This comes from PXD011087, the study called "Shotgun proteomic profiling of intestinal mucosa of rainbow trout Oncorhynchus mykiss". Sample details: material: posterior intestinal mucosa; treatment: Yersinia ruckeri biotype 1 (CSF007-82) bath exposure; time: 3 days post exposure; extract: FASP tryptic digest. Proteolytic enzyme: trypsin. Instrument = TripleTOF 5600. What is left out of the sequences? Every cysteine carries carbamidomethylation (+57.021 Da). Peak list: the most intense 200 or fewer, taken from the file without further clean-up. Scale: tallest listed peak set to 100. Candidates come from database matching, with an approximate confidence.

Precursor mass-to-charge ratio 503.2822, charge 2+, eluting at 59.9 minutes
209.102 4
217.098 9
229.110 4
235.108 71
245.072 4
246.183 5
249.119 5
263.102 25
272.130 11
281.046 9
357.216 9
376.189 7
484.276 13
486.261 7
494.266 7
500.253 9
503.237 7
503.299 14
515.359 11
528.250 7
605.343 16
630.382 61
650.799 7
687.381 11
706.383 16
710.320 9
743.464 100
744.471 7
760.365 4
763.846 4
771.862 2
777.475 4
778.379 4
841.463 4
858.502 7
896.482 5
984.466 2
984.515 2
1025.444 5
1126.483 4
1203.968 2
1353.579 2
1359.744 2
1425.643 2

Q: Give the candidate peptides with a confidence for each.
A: DFIDGVLVK (probable, 95%)

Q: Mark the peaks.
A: y(2) (246.183); y(5) (515.359); y(6) (630.382); y(7) (743.464); b(2) (263.102); b(3) (376.189); b(8)-H2O (841.463); a(2) (235.108); y(7) M+1 (744.471)

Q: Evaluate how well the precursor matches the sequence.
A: The calculated m/z equals 503.2844; accordingly, the error equals -4.4 ppm.

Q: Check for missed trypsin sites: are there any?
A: It has none.

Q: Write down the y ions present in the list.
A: y2, y5, y6 and y7.